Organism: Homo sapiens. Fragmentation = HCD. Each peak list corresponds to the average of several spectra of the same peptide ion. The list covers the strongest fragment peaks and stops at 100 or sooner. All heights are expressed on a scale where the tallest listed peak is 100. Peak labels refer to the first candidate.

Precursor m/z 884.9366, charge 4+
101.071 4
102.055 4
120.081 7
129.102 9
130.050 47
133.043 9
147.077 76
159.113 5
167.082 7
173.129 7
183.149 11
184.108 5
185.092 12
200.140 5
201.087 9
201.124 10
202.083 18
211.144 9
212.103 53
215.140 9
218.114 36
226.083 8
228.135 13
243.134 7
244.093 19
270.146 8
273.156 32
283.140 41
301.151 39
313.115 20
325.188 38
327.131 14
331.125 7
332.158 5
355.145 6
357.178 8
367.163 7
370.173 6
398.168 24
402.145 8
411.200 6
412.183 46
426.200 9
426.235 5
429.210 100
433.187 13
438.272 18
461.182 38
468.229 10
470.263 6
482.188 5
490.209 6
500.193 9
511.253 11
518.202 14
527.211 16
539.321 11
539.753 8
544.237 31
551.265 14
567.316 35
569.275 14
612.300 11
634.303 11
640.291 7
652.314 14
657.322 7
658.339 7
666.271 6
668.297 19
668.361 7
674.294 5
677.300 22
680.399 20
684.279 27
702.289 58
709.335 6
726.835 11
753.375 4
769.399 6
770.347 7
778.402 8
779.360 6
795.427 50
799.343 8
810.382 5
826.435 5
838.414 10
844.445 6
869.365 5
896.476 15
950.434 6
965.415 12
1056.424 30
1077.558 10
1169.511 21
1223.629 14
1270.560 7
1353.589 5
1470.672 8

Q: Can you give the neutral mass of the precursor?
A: 3535.717 Da, the result of (m/z minus 1.00728) times 4.

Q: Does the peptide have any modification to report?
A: Yes: carbamidomethylation on C5 and carbamidomethylation on C11.

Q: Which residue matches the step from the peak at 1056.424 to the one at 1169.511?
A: Gap: 113.087 | Match: leucine or isoleucine (L/I) | Residue mass: 113.084

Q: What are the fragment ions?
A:
147.077 → y1
218.114 → y2
332.158 → y3
429.210 → y4
544.237 → y5
657.322 → y6
1223.629 → y11
202.083 → b3
301.151 → b4
461.182 → b5
518.202 → b6
702.289 → b8
799.343 → b9
1056.424 → b11
1169.511 → b12
1270.560 → b13
1470.672 → b15
130.050 → y1-NH3
201.087 → y2-NH3
411.200 → y4-H2O
412.183 → y4-NH3
527.211 → y5-NH3
640.291 → y6-NH3
283.140 → b4-H2O
500.193 → b6-H2O
684.279 → b8-H2O
1353.589 → b14-H2O
273.156 → a4
433.187 → a5
490.209 → a6
674.294 → a8
167.082 → internal-PS-H2O
173.129 → internal-TV-CO
183.149 → internal-PL-CO
184.108 → internal-PN-CO
185.092 → internal-PS
200.140 → internal-LN-CO
201.124 → internal-TV
211.144 → internal-PL
212.103 → internal-PN
215.140 → internal-IT
226.083 → internal-NE-H2O
228.135 → internal-LN
243.134 → internal-LE
244.093 → internal-NE
313.115 → internal-NES-H2O
325.188 → internal-PLN
327.131 → internal-DPN
331.125 → internal-NES
355.145 → internal-PPC[+57.0215]
357.178 → internal-NLE
398.168 → internal-DPNA
402.145 → internal-C[+57.0215]GPS
426.235 → internal-TPLN
438.272 → internal-PLNL
468.229 → internal-PPC[+57.0215]I
470.263 → internal-LNLE
567.316 → internal-PLNLE
569.275 → internal-PPC[+57.0215]IT
652.314 → internal-PSPPC[+57.0215]I
680.399 → internal-PLNLEI
101.071 → Imm-Q
102.055 → Imm-E
133.043 → Imm-C(cam)

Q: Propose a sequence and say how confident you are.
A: SGGVC[+57.0215]GPSPPC[+57.0215]ITTVSVNESLLTPLNLEIDPNAQ (99%)

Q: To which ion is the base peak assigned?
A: It is y4 at m/z 429.210: the last 4 residues (PNAQ), charge 1+.